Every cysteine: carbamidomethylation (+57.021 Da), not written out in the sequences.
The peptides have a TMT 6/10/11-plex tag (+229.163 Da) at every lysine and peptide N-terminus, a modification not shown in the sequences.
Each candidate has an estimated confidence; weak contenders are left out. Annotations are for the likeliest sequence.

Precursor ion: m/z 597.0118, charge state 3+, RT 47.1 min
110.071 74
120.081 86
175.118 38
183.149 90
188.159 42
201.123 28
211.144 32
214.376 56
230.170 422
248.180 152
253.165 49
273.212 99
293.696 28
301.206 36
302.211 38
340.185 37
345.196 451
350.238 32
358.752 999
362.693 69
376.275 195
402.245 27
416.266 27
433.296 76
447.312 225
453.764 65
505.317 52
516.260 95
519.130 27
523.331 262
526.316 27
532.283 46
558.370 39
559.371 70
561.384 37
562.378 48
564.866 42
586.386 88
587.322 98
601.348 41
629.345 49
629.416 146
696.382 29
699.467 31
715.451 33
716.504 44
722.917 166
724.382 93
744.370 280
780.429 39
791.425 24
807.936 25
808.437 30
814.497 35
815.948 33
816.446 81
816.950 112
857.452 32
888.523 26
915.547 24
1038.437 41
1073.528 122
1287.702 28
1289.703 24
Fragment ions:
y1 376.275
y2 447.312
y3++ 302.211
y4++ 358.752
y5++ 416.266
y7++ 523.331
y11++ 722.917
b1 345.196
b3 516.260
b4 629.345
b5 744.370
b6 857.452
b8 1073.528
y3-NH3 586.386
y3-NH3++ 293.696
y4-NH3 699.467
y4-NH3++ 350.238
y5-NH3 814.497
y6-NH3 915.547
a4 601.348
cleaved tag 230.170
Call: N[Deamidated]GNIDLTDLRAK
Confidence in the match: confident, 99%
PTMs: deamidation on N1
Theoretical neutral mass: 1788.0147 Da
Matched intensity: 61%
Cleavages seen: 10 of 11
Neutral mass: 1788.014 Da

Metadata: Digested with trypsin.